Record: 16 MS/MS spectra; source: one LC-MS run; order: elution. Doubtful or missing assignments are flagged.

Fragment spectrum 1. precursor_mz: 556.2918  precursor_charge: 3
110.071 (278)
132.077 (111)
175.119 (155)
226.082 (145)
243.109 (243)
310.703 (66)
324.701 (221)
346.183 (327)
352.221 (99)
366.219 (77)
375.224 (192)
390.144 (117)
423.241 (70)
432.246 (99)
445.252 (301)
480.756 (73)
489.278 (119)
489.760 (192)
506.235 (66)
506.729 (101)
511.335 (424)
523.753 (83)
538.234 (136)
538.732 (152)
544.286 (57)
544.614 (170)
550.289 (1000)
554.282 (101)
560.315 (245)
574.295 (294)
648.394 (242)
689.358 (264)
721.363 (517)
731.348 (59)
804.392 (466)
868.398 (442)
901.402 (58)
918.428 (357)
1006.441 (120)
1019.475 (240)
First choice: [Carbamidomethyl]-RLLAHTNDEATNVR
Reliability: tentative, 55%
Alternatives: another sequence or form, tentative, 45%
Interpreted peaks:
110.071 (278) <immonium H>
132.077 (111) <n/a>
175.119 (155) <y1>
226.082 (145) <n/a>
243.109 (243) <n/a>
310.703 (66) <n/a>
324.701 (221) <b5++>
346.183 (327) <n/a>
352.221 (99) <n/a>
366.219 (77) <b6-H2O++>
375.224 (192) <b6++>
390.144 (117) <n/a>
423.241 (70) <b7-H2O++>
432.246 (99) <b7++>
445.252 (301) <n/a>
480.756 (73) <b8-H2O++>
489.278 (119) <y4>
489.760 (192) <b8++>
506.235 (66) <n/a>
506.729 (101) <n/a>
511.335 (424) <b4>
523.753 (83) <n/a>
538.234 (136) <n/a>
538.732 (152) <n/a>
544.286 (57) <n/a>
544.614 (170) <n/a>
550.289 (1000) <prec-H2O+++>
554.282 (101) <b9++>
560.315 (245) <y5>
574.295 (294) <n/a>
648.394 (242) <b5>
689.358 (264) <y6>
721.363 (517) <n/a>
731.348 (59) <n/a>
804.392 (466) <y7>
868.398 (442) <n/a>
901.402 (58) <y8-NH3>
918.428 (357) <y8>
1006.441 (120) <n/a>
1019.475 (240) <y9>

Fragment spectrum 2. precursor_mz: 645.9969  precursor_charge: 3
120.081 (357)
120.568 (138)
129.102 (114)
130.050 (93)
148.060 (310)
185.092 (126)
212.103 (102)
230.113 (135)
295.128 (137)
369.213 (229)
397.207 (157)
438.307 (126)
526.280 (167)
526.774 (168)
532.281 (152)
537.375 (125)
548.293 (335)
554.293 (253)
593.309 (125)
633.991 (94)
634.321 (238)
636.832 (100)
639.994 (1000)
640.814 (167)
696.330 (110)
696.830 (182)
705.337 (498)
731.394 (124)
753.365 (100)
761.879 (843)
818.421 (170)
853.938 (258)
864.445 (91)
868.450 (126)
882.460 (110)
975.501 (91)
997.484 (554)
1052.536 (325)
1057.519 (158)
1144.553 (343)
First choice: QTAIIENNPSHLEQAE[Methyl]K
Reliability: tentative, 45%
Alternatives: QTAIIENNPSHLE[Methyl]QAEK, tentative, 40%; another sequence or form, speculative, 15%
Interpreted peaks, taking the likeliest candidate:
120.081 (357) <n/a>
120.568 (138) <n/a>
129.102 (114) <y1-H2O>
130.050 (93) <n/a>
148.060 (310) <n/a>
185.092 (126) <internal PS>
212.103 (102) <b2-H2O>
230.113 (135) <b2>
295.128 (137) <n/a>
369.213 (229) <n/a>
397.207 (157) <b4-NH3>
438.307 (126) <n/a>
526.280 (167) <n/a>
526.774 (168) <y9++>
532.281 (152) <n/a>
537.375 (125) <n/a>
548.293 (335) <n/a>
554.293 (253) <n/a>
593.309 (125) <n/a>
633.991 (94) <n/a>
634.321 (238) <n/a>
636.832 (100) <n/a>
639.994 (1000) <prec-H2O+++>
640.814 (167) <y11++>
696.330 (110) <y12-H2O++>
696.830 (182) <y12-NH3++>
705.337 (498) <y12++>
731.394 (124) <y6>
753.365 (100) <n/a>
761.879 (843) <y13++>
818.421 (170) <y14++>
853.938 (258) <y15++>
864.445 (91) <n/a>
868.450 (126) <y7>
882.460 (110) <n/a>
975.501 (91) <n/a>
997.484 (554) <n/a>
1052.536 (325) <y9>
1057.519 (158) <n/a>
1144.553 (343) <n/a>

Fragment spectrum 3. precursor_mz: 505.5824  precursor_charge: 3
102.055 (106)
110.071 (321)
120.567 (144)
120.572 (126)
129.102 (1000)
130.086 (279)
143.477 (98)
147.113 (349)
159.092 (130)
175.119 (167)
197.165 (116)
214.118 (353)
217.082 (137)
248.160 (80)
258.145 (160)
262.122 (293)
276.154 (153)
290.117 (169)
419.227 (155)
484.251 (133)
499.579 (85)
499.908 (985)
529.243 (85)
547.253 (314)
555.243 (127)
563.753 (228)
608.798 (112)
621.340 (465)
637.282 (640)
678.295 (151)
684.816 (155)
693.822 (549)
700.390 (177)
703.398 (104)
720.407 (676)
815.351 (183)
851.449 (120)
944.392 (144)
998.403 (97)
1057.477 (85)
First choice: KLSELEHM[Oxidation]C[Carbamidomethyl]LE[Dehydrated]K
Reliability: fair, 70%
Alternatives: another sequence or form, speculative, 30%
Interpreted peaks:
102.055 (106) <immonium E>
110.071 (321) <immonium H>
120.567 (144) <n/a>
120.572 (126) <y2-H2O++>
129.102 (1000) <y1-H2O>
130.086 (279) <y1-NH3>
143.477 (98) <n/a>
147.113 (349) <y1>
159.092 (130) <n/a>
175.119 (167) <n/a>
197.165 (116) <n/a>
214.118 (353) <n/a>
217.082 (137) <internal SE>
248.160 (80) <n/a>
258.145 (160) <y2>
262.122 (293) <n/a>
276.154 (153) <n/a>
290.117 (169) <n/a>
419.227 (155) <b7++>
484.251 (133) <prec-CH4SO+++>
499.579 (85) <prec-H2O+++>
499.908 (985) <prec-NH3+++>
529.243 (85) <y8++>
547.253 (314) <n/a>
555.243 (127) <n/a>
563.753 (228) <b9-H2O++>
608.798 (112) <n/a>
621.340 (465) <n/a>
637.282 (640) <y10++>
678.295 (151) <y5>
684.816 (155) <b11++>
693.822 (549) <y11++>
700.390 (177) <b6>
703.398 (104) <n/a>
720.407 (676) <n/a>
815.351 (183) <y6>
851.449 (120) <n/a>
944.392 (144) <y7>
998.403 (97) <n/a>
1057.477 (85) <y8>

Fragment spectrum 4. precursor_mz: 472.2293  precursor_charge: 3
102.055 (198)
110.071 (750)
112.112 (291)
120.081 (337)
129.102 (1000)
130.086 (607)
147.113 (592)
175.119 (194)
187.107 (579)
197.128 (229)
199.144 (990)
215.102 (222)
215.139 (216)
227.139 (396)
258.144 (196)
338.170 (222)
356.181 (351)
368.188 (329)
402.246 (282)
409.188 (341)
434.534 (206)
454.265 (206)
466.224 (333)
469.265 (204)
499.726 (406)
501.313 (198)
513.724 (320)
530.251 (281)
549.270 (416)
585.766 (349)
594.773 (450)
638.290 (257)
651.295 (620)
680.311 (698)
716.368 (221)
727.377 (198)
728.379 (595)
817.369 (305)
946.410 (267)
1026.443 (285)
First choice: [Delta:H(2)C(2)]-LSELEHMC[Carbamidomethyl]LEK
Reliability: fair, 75%
Alternatives: another sequence or form, speculative, 25%
Interpreted peaks:
102.055 (198) <immonium E>
110.071 (750) <immonium H>
112.112 (291) <a1>
120.081 (337) <n/a>
129.102 (1000) <y1-H2O>
130.086 (607) <y1-NH3>
147.113 (592) <y1>
175.119 (194) <n/a>
187.107 (579) <n/a>
197.128 (229) <n/a>
199.144 (990) <a2>
215.102 (222) <n/a>
215.139 (216) <n/a>
227.139 (396) <b2>
258.144 (196) <y2-H2O>
338.170 (222) <b3-H2O>
356.181 (351) <b3>
368.188 (329) <b6++>
402.246 (282) <n/a>
409.188 (341) <y6++>
434.534 (206) <n/a>
454.265 (206) <n/a>
466.224 (333) <prec-H2O+++>
469.265 (204) <b4>
499.726 (406) <n/a>
501.313 (198) <n/a>
513.724 (320) <b8++>
530.251 (281) <y8++>
549.270 (416) <y4>
585.766 (349) <y9-H2O++>
594.773 (450) <y9++>
638.290 (257) <y10++>
651.295 (620) <n/a>
680.311 (698) <y5>
716.368 (221) <n/a>
727.377 (198) <n/a>
728.379 (595) <n/a>
817.369 (305) <y6>
946.410 (267) <y7>
1026.443 (285) <b8>

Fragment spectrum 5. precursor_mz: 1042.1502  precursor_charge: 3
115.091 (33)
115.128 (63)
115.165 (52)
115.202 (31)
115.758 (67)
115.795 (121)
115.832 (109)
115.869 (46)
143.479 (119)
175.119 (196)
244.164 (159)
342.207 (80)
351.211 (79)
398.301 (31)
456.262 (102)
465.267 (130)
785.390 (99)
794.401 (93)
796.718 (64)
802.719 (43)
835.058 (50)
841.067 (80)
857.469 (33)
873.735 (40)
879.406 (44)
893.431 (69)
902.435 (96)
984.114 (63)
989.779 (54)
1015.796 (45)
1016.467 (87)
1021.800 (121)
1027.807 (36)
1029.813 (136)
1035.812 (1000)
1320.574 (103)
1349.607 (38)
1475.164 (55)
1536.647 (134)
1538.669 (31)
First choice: ALTSDDDRPYADTDSMPEVDLDVDRRR via the M+1 peak
Reliability: tentative, 60%
Alternatives: another sequence or form, tentative, 40%
Interpreted peaks:
115.091 (33) <n/a>
115.128 (63) <n/a>
115.165 (52) <n/a>
115.202 (31) <n/a>
115.758 (67) <n/a>
115.795 (121) <n/a>
115.832 (109) <n/a>
115.869 (46) <n/a>
143.479 (119) <n/a>
175.119 (196) <y1>
244.164 (159) <y3++>
342.207 (80) <y5-H2O++>
351.211 (79) <y5++>
398.301 (31) <n/a>
456.262 (102) <y7-H2O++>
465.267 (130) <y7++>
785.390 (99) <y13-H2O++>
794.401 (93) <y13++>
796.718 (64) <n/a>
802.719 (43) <n/a>
835.058 (50) <n/a>
841.067 (80) <n/a>
857.469 (33) <n/a>
873.735 (40) <n/a>
879.406 (44) <n/a>
893.431 (69) <y15-H2O++>
902.435 (96) <y15++>
984.114 (63) <n/a>
989.779 (54) <n/a>
1015.796 (45) <n/a>
1016.467 (87) <n/a>
1021.800 (121) <n/a>
1027.807 (36) <n/a>
1029.813 (136) <n/a>
1035.812 (1000) <prec-H2O+++>
1320.574 (103) <b12>
1349.607 (38) <n/a>
1475.164 (55) <b26++>
1536.647 (134) <b14>
1538.669 (31) <n/a>

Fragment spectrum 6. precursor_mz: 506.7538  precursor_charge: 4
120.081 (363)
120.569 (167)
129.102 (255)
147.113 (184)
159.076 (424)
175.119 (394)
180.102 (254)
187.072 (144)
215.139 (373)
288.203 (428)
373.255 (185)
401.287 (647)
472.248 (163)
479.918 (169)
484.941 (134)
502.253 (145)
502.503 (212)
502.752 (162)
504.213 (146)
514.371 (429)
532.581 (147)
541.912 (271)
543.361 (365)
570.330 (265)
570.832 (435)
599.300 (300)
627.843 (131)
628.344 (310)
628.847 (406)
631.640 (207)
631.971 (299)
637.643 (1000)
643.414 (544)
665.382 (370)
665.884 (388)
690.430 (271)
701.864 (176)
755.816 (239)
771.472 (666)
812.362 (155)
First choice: IDDKDASQKDVQELLLR, carrying a calcium ion in place of two protons (+37.947 Da) at an undetermined site
Reliability: good, 90%
Interpreted peaks:
120.081 (363) <n/a>
120.569 (167) <n/a>
129.102 (255) <n/a>
147.113 (184) <n/a>
159.076 (424) <internal AS>
175.119 (394) <y1>
180.102 (254) <n/a>
187.072 (144) <n/a>
215.139 (373) <n/a>
288.203 (428) <y2>
373.255 (185) <n/a>
401.287 (647) <y3>
472.248 (163) <n/a>
479.918 (169) <n/a>
484.941 (134) <n/a>
502.253 (145) <prec-H2O++++>
502.503 (212) <prec-NH3++++>
502.752 (162) <prec-NH3++++ isotope>
504.213 (146) <b13+++>
514.371 (429) <y4>
532.581 (147) <n/a>
541.912 (271) <b14+++>
543.361 (365) <n/a>
570.330 (265) <n/a>
570.832 (435) <n/a>
599.300 (300) <y15+++>
627.843 (131) <n/a>
628.344 (310) <n/a>
628.847 (406) <n/a>
631.640 (207) <n/a>
631.971 (299) <n/a>
637.643 (1000) <y16+++>
643.414 (544) <y5>
665.382 (370) <n/a>
665.884 (388) <n/a>
690.430 (271) <n/a>
701.864 (176) <n/a>
755.816 (239) <b13++>
771.472 (666) <y6>
812.362 (155) <b14++>

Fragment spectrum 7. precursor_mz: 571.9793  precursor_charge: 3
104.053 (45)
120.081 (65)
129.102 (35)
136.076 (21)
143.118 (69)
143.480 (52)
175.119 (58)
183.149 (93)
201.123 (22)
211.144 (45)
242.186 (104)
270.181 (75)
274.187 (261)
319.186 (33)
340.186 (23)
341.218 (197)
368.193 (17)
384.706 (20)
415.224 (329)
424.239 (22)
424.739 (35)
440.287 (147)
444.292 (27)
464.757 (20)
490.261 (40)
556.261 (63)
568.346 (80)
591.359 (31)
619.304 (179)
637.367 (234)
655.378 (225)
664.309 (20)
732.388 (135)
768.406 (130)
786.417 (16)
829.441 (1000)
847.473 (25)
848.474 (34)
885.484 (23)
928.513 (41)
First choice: [Carbamidomethyl]-LVAVQSMVPLETDVR
Reliability: fair, 75%
Alternatives: another sequence or form, speculative, 25%
Interpreted peaks:
104.053 (45) <immonium M>
120.081 (65) <n/a>
129.102 (35) <n/a>
136.076 (21) <n/a>
143.118 (69) <a1>
143.480 (52) <n/a>
175.119 (58) <y1>
183.149 (93) <internal PL-CO>
201.123 (22) <n/a>
211.144 (45) <internal PL>
242.186 (104) <a2>
270.181 (75) <b2>
274.187 (261) <y2>
319.186 (33) <n/a>
340.186 (23) <internal PLE>
341.218 (197) <b3>
368.193 (17) <n/a>
384.706 (20) <n/a>
415.224 (329) <y7++>
424.239 (22) <n/a>
424.739 (35) <n/a>
440.287 (147) <b4>
444.292 (27) <n/a>
464.757 (20) <y8++>
490.261 (40) <y4>
556.261 (63) <internal PLETD>
568.346 (80) <b5>
591.359 (31) <n/a>
619.304 (179) <y5>
637.367 (234) <b6-H2O>
655.378 (225) <b6>
664.309 (20) <n/a>
732.388 (135) <y6>
768.406 (130) <b7-H2O>
786.417 (16) <b7>
829.441 (1000) <y7>
847.473 (25) <n/a>
848.474 (34) <n/a>
885.484 (23) <b8>
928.513 (41) <y8>

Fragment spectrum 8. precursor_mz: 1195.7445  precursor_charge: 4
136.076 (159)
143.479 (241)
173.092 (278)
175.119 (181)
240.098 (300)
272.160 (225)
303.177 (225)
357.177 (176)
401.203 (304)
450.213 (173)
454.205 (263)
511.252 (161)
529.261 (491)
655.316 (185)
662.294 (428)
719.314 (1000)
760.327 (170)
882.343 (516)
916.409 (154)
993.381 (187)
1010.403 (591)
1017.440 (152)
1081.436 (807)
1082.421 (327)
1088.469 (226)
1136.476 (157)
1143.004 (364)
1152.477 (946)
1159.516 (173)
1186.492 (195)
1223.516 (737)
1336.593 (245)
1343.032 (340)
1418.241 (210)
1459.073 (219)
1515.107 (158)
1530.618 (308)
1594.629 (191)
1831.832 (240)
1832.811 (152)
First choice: TAVEQPFDDDFANDYYDEDRYDPNYEQQLAAAQM[Dioxidation]GPDM[Oxidation]QR
Reliability: tentative, 40%
Alternatives: another sequence or form, tentative, 60%
Interpreted peaks:
136.076 (159) <immonium Y>
143.479 (241) <n/a>
173.092 (278) <b2>
175.119 (181) <y1>
240.098 (300) <n/a>
272.160 (225) <b3>
303.177 (225) <y2>
357.177 (176) <internal VEQ>
401.203 (304) <b4>
450.213 (173) <y3>
454.205 (263) <n/a>
511.252 (161) <b5-H2O>
529.261 (491) <b5>
655.316 (185) <y6-CH4SO>
662.294 (428) <y5>
719.314 (1000) <y6>
760.327 (170) <internal PNYEQQ>
882.343 (516) <y7>
916.409 (154) <n/a>
993.381 (187) <y8-NH3>
1010.403 (591) <y8>
1017.440 (152) <y9-CH4SO>
1081.436 (807) <y9>
1082.421 (327) <n/a>
1088.469 (226) <n/a>
1136.476 (157) <n/a>
1143.004 (364) <n/a>
1152.477 (946) <y10>
1159.516 (173) <y11-CH4SO>
1186.492 (195) <n/a>
1223.516 (737) <y11>
1336.593 (245) <n/a>
1343.032 (340) <b22++>
1418.241 (210) <n/a>
1459.073 (219) <n/a>
1515.107 (158) <n/a>
1530.618 (308) <n/a>
1594.629 (191) <b26++>
1831.832 (240) <n/a>
1832.811 (152) <n/a>

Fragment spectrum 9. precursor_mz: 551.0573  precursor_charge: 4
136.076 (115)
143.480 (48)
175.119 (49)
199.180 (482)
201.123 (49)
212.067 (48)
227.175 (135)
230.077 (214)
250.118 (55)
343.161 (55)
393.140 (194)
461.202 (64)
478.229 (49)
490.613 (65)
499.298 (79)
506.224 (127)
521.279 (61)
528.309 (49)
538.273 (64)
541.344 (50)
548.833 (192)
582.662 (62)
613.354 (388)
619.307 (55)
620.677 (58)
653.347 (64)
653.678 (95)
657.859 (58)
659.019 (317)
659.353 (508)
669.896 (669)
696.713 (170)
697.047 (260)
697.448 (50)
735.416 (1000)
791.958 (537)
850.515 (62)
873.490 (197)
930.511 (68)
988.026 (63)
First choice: ILDNYLMLEVK[Carbamidomethyl]DRPVIGR
Reliability: tentative, 50%
Alternatives: ILDNYLMLEVKD[Carbamidomethyl]RPVIGR, speculative, 20%; another sequence or form, speculative, 30%
Interpreted peaks, taking the likeliest candidate:
136.076 (115) <immonium Y>
143.480 (48) <n/a>
175.119 (49) <y1>
199.180 (482) <a2>
201.123 (49) <n/a>
212.067 (48) <n/a>
227.175 (135) <b2>
230.077 (214) <internal DN>
250.118 (55) <n/a>
343.161 (55) <internal LDN>
393.140 (194) <internal DNY>
461.202 (64) <n/a>
478.229 (49) <n/a>
490.613 (65) <y12+++>
499.298 (79) <y8++>
506.224 (127) <internal LDNY>
521.279 (61) <internal YLML>
528.309 (49) <y13+++>
538.273 (64) <n/a>
541.344 (50) <y5>
548.833 (192) <y9++>
582.662 (62) <y14+++>
613.354 (388) <y10++>
619.307 (55) <b5>
620.677 (58) <y15+++>
653.347 (64) <n/a>
653.678 (95) <n/a>
657.859 (58) <n/a>
659.019 (317) <y16+++>
659.353 (508) <y16+++ isotope>
669.896 (669) <y11++>
696.713 (170) <y17+++>
697.047 (260) <y17+++ isotope>
697.448 (50) <y6>
735.416 (1000) <y12++>
791.958 (537) <y13++>
850.515 (62) <n/a>
873.490 (197) <y14++>
930.511 (68) <y15++>
988.026 (63) <y16++>

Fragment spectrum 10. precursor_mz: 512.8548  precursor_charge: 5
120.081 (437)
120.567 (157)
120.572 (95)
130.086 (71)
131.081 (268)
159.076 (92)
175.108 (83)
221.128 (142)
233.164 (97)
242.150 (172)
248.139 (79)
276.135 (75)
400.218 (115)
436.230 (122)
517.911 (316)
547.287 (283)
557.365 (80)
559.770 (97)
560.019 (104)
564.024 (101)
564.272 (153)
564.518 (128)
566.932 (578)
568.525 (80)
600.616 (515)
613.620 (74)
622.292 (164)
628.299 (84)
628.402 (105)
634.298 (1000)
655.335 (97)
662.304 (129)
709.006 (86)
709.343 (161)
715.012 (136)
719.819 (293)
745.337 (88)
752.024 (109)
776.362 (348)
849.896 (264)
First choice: SAIQFLTTFLDNNRH[Carbamidomethyl]GHDFNR
Reliability: speculative, 30%
Alternatives: SAIQFLTTFLDNNRHGH[Carbamidomethyl]DFNR, speculative, 30%; SAIQFLTTFLDNNRHGHD[Carbamidomethyl]FNR, speculative, 10%; another sequence or form, speculative, 30%
Interpreted peaks, taking the likeliest candidate:
120.081 (437) <immonium F>
120.567 (157) <n/a>
120.572 (95) <n/a>
130.086 (71) <n/a>
131.081 (268) <a2>
159.076 (92) <b2>
175.108 (83) <n/a>
221.128 (142) <n/a>
233.164 (97) <n/a>
242.150 (172) <internal IQ>
248.139 (79) <n/a>
276.135 (75) <y4++>
400.218 (115) <b4>
436.230 (122) <y3>
517.911 (316) <y12+++>
547.287 (283) <b5>
557.365 (80) <n/a>
559.770 (97) <n/a>
560.019 (104) <n/a>
564.024 (101) <n/a>
564.272 (153) <n/a>
564.518 (128) <n/a>
566.932 (578) <y13+++>
568.525 (80) <n/a>
600.616 (515) <y14+++>
613.620 (74) <n/a>
622.292 (164) <n/a>
628.299 (84) <n/a>
628.402 (105) <n/a>
634.298 (1000) <y15+++>
655.335 (97) <n/a>
662.304 (129) <y10++>
709.006 (86) <b18+++>
709.343 (161) <b18+++ isotope>
715.012 (136) <n/a>
719.819 (293) <y11++>
745.337 (88) <y6>
752.024 (109) <n/a>
776.362 (348) <y12++>
849.896 (264) <y13++>

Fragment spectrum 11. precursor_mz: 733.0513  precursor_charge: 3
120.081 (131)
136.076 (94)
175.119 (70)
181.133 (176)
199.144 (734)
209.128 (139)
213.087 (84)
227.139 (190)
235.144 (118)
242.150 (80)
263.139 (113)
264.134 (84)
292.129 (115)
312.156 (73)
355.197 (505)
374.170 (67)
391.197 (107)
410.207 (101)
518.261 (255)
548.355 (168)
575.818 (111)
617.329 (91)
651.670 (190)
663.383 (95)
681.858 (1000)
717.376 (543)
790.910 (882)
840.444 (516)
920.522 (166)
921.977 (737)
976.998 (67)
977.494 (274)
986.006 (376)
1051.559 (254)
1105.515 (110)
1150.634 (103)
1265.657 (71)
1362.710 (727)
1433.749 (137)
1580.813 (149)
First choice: [Acetyl]-AIQYVFAPDVMEKDFLLR
Reliability: fair, 70%
Alternatives: another sequence or form, speculative, 30%
Interpreted peaks:
120.081 (131) <immonium F>
136.076 (94) <immonium Y>
175.119 (70) <y1>
181.133 (176) <n/a>
199.144 (734) <a2>
209.128 (139) <b2-H2O>
213.087 (84) <internal PD>
227.139 (190) <b2>
235.144 (118) <internal YV-CO>
242.150 (80) <internal IQ>
263.139 (113) <internal YV>
264.134 (84) <internal QY-CO>
292.129 (115) <internal QY>
312.156 (73) <internal PDV>
355.197 (505) <b3>
374.170 (67) <n/a>
391.197 (107) <internal QYV>
410.207 (101) <internal YVF>
518.261 (255) <b4>
548.355 (168) <y4>
575.818 (111) <y9++>
617.329 (91) <b5>
651.670 (190) <n/a>
663.383 (95) <y5>
681.858 (1000) <y11++>
717.376 (543) <y12++>
790.910 (882) <y13++>
840.444 (516) <y14++>
920.522 (166) <y7>
921.977 (737) <y15++>
976.998 (67) <y16-H2O++>
977.494 (274) <y16-NH3++>
986.006 (376) <y16++>
1051.559 (254) <y8>
1105.515 (110) <n/a>
1150.634 (103) <y9>
1265.657 (71) <y10>
1362.710 (727) <y11>
1433.749 (137) <y12>
1580.813 (149) <y13>

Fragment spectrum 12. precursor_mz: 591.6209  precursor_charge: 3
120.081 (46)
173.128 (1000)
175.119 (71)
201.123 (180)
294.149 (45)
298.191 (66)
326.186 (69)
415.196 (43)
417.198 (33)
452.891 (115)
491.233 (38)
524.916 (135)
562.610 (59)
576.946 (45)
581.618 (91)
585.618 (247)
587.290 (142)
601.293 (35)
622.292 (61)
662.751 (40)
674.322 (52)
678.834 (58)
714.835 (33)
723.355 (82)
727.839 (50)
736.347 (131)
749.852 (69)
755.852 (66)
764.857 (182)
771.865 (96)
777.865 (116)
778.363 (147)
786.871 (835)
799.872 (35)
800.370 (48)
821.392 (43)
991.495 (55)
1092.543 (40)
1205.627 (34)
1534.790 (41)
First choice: no peptide assigned

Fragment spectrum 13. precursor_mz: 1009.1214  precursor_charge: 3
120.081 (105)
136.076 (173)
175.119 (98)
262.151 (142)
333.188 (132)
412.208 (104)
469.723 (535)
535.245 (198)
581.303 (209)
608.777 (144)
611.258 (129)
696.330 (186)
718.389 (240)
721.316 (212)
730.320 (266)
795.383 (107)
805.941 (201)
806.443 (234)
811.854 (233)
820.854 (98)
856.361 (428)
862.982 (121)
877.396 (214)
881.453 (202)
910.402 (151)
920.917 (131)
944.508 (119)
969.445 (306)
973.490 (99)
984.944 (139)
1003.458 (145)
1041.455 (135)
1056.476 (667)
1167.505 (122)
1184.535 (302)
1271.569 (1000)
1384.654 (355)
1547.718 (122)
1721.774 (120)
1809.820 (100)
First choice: none found

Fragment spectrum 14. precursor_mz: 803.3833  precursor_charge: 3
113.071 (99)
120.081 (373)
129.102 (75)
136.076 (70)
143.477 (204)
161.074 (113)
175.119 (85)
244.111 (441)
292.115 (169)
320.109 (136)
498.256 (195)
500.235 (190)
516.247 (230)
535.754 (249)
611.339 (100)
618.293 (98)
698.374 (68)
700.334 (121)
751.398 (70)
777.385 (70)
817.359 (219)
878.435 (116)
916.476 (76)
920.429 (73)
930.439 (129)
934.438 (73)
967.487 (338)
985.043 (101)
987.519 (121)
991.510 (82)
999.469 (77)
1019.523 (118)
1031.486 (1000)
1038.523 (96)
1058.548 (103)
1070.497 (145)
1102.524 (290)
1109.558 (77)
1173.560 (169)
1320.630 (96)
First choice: [Carbamidomethyl]-MMPLSAEISAFAAPSFFSAM[Oxidation]TK
Reliability: speculative, 30%
Alternatives: another sequence or form, fair, 70%
Interpreted peaks:
113.071 (99) <n/a>
120.081 (373) <immonium F>
129.102 (75) <y1-H2O>
136.076 (70) <n/a>
143.477 (204) <n/a>
161.074 (113) <a1>
175.119 (85) <n/a>
244.111 (441) <n/a>
292.115 (169) <a2>
320.109 (136) <b2>
498.256 (195) <internal PLSAE>
500.235 (190) <n/a>
516.247 (230) <y9++>
535.754 (249) <n/a>
611.339 (100) <internal PLSAEI>
618.293 (98) <n/a>
698.374 (68) <n/a>
700.334 (121) <y6>
751.398 (70) <n/a>
777.385 (70) <n/a>
817.359 (219) <b7>
878.435 (116) <n/a>
916.476 (76) <n/a>
920.429 (73) <n/a>
930.439 (129) <b8>
934.438 (73) <y8>
967.487 (338) <y9-CH4SO>
985.043 (101) <n/a>
987.519 (121) <n/a>
991.510 (82) <n/a>
999.469 (77) <b9-H2O>
1019.523 (118) <n/a>
1031.486 (1000) <y9>
1038.523 (96) <y10-CH4SO>
1058.548 (103) <n/a>
1070.497 (145) <b10-H2O>
1102.524 (290) <y10>
1109.558 (77) <y11-CH4SO>
1173.560 (169) <y11>
1320.630 (96) <y12>

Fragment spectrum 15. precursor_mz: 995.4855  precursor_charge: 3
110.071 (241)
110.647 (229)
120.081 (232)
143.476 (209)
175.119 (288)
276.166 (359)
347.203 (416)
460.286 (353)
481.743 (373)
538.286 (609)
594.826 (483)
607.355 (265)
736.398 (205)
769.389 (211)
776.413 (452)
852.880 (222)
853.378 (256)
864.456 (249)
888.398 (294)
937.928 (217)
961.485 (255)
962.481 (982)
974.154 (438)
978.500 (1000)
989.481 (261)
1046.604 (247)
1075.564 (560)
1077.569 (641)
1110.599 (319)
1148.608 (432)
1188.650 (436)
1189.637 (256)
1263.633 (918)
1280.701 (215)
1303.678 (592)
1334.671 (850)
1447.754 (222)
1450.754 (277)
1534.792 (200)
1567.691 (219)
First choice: [Carbamidomethyl]-NESGEDHSVDVELVHAVSM[Oxidation]FVILTQR
Reliability: speculative, 15%
Alternatives: NE[Carbamidomethyl]SGEDHSVDVELVHAVSM[Oxidation]FVILTQR, speculative, 10%; NESGED[Carbamidomethyl]HSVDVELVHAVSM[Oxidation]FVILTQR, speculative, 5%; NESGE[Carbamidomethyl]DHSVDVELVHAVSM[Oxidation]FVILTQR, speculative, 5%; another sequence or form, fair, 65%
Interpreted peaks, taking the likeliest candidate:
110.071 (241) <immonium H>
110.647 (229) <n/a>
120.081 (232) <immonium F>
143.476 (209) <n/a>
175.119 (288) <y1>
276.166 (359) <n/a>
347.203 (416) <n/a>
460.286 (353) <n/a>
481.743 (373) <n/a>
538.286 (609) <n/a>
594.826 (483) <n/a>
607.355 (265) <n/a>
736.398 (205) <n/a>
769.389 (211) <n/a>
776.413 (452) <n/a>
852.880 (222) <b15++>
853.378 (256) <b15++ isotope>
864.456 (249) <n/a>
888.398 (294) <b16++>
937.928 (217) <b17++>
961.485 (255) <n/a>
962.481 (982) <n/a>
974.154 (438) <prec-CH4SO+++>
978.500 (1000) <n/a>
989.481 (261) <prec-H2O+++>
1046.604 (247) <y9-CH4SO>
1075.564 (560) <n/a>
1077.569 (641) <n/a>
1110.599 (319) <y9>
1148.608 (432) <y20++>
1188.650 (436) <n/a>
1189.637 (256) <n/a>
1263.633 (918) <n/a>
1280.701 (215) <y11>
1303.678 (592) <n/a>
1334.671 (850) <n/a>
1447.754 (222) <n/a>
1450.754 (277) <n/a>
1534.792 (200) <n/a>
1567.691 (219) <b14>

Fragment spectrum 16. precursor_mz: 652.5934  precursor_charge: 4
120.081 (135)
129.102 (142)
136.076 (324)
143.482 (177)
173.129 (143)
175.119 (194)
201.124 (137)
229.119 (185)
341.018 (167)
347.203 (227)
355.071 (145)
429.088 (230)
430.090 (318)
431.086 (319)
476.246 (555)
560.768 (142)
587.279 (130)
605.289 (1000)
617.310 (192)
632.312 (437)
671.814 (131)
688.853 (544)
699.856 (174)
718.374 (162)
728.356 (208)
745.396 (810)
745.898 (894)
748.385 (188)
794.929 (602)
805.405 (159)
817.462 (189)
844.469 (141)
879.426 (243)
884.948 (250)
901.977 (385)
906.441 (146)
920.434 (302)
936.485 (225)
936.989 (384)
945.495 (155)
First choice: unidentified

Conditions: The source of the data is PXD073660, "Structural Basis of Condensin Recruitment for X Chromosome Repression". Organism: Caenorhabditis elegans. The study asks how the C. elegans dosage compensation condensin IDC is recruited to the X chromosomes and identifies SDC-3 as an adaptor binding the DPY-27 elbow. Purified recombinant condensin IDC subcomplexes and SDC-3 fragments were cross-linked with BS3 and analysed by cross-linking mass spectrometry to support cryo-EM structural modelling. Experimental condition: treatment: BS3 cross-linking; dose: 0.5 mM BS3; extract: in-gel trypsin digest of cross-linked bands. Cleaved with trypsin. Measurements were performed with Orbitrap Ascend as the instrument.